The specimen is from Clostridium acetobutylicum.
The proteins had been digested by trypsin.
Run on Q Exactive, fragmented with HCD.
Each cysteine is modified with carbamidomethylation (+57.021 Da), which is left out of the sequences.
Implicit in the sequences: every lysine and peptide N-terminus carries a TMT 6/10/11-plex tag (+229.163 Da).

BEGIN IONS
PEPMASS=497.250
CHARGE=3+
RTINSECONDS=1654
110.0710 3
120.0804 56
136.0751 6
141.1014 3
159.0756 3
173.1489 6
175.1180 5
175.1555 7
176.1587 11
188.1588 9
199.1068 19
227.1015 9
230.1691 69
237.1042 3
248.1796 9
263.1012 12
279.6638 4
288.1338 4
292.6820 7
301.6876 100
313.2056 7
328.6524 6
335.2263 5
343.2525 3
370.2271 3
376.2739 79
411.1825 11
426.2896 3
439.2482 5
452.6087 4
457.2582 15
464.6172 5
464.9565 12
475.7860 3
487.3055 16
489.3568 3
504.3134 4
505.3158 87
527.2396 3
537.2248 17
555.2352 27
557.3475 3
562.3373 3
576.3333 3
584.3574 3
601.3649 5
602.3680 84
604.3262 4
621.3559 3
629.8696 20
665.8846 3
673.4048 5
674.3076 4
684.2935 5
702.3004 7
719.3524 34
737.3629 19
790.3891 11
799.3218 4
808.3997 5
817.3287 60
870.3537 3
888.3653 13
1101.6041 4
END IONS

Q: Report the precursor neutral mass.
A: Mass (neutral) 1488.728 Da, computed as (m/z − 1.00728) × 3.

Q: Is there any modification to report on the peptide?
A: Yes. To report: phosphorylation on T1.

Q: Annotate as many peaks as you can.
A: 376.2739 is y1+ +K, 505.3158 is y2+ +E, 602.3680 is y3+ +P, 301.6876 is y3++, 673.4048 is y4+ +A, 411.1825 is b1+ +T[Phospho], 555.2352 is b3+ +GS, 702.3004 is b4+ +F, 817.3287 is b5+ +D, 888.3653 is b6+ +A, 487.3055 is y2-H2O+, 584.3574 is y3-H2O+, 292.6820 is y3-H2O++, 370.2271 is b2-H3PO4+, 457.2582 is b3-H3PO4+, 537.2248 is b3-H2O+, 604.3262 is b4-H3PO4+, 684.2935 is b4-H2O+, 719.3524 is b5-H3PO4+, 799.3218 is b5-H2O+, 790.3891 is b6-H3PO4+, 870.3537 is b6-H2O+, 527.2396 is a3+, 674.3076 is a4+, 199.1068 is internal-PE-CO, 227.1015 is internal-PE, 263.1012 is internal-FD, 120.0804 is immonium F, 230.1691 is cleaved tag

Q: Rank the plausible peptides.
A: {"T[Phospho]GSFDAPEK": "99%"}

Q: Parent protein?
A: Cell division protein FtsZ (ftsZ, Q97IE9), residues 349 to 357.

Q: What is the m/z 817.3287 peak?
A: That's b5+ at m/z 817.3287, in other words the first 5 residues (TGSFD), charge 1+.